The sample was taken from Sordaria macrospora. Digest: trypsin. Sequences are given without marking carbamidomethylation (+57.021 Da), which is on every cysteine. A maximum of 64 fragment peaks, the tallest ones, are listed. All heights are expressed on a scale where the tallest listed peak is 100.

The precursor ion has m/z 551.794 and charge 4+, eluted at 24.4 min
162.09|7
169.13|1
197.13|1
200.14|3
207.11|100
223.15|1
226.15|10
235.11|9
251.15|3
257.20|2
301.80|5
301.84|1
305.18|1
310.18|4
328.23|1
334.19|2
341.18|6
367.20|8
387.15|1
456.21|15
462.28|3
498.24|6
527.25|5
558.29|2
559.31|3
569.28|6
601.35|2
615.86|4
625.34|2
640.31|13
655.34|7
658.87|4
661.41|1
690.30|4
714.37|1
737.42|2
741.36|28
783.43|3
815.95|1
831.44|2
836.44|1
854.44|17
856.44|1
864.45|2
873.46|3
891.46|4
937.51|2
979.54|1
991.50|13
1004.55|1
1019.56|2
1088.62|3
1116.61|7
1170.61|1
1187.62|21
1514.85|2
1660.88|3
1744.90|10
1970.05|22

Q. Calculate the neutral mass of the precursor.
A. The value is 2203.147 Da, the product of (m/z − 1.00728) and 4.

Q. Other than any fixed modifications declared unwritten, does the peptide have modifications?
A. No, there is none to report.

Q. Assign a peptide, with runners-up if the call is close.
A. SFPKDDAKKPVHLTAAMGYK
ID confidence: confident

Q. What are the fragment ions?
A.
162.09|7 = ?
169.13|1 = internal-PV-CO
197.13|1 = internal-PV
200.14|3 = internal-AK
207.11|100 = a2+
223.15|1 = internal-HL-CO
226.15|10 = internal-PK
235.11|9 = b2+
251.15|3 = internal-HL
257.20|2 = internal-KK
301.80|5 = ?
301.84|1 = ?
305.18|1 = ?
310.18|4 = y2+
328.23|1 = internal-AKK
334.19|2 = internal-PVH
341.18|6 = internal-PKD
367.20|8 = y3+
387.15|1 = ?
456.21|15 = internal-PKDD
462.28|3 = internal-KPVH
498.24|6 = y4+
527.25|5 = internal-PKDDA
558.29|2 = ?
559.31|3 = ?
569.28|6 = y5+
601.35|2 = ?
615.86|4 = ?
625.34|2 = ?
640.31|13 = y6+
655.34|7 = internal-PKDDAK
658.87|4 = ?
661.41|1 = ?
690.30|4 = b6+
714.37|1 = ?
737.42|2 = ?
741.36|28 = y7+
783.43|3 = ?
815.95|1 = ?
831.44|2 = ?
836.44|1 = y8-H2O+
854.44|17 = y8+
856.44|1 = ?
864.45|2 = ?
873.46|3 = ?
891.46|4 = ?
937.51|2 = ?
979.54|1 = ?
991.50|13 = y9+
1004.55|1 = ?
1019.56|2 = ?
1088.62|3 = ?
1116.61|7 = ?
1170.61|1 = y11-NH3+
1187.62|21 = y11+
1514.85|2 = y14+
1660.88|3 = ?
1744.90|10 = y16+
1970.05|22 = y18+

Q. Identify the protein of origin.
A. Large ribosomal subunit protein uL3 (SMACR_04198, A0A8S8ZHN6), residues 31 to 50.

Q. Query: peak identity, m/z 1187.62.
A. The peak at m/z 1187.62 is y11+: the last 11 residues (PVHLTAAMGYK), charge 1+.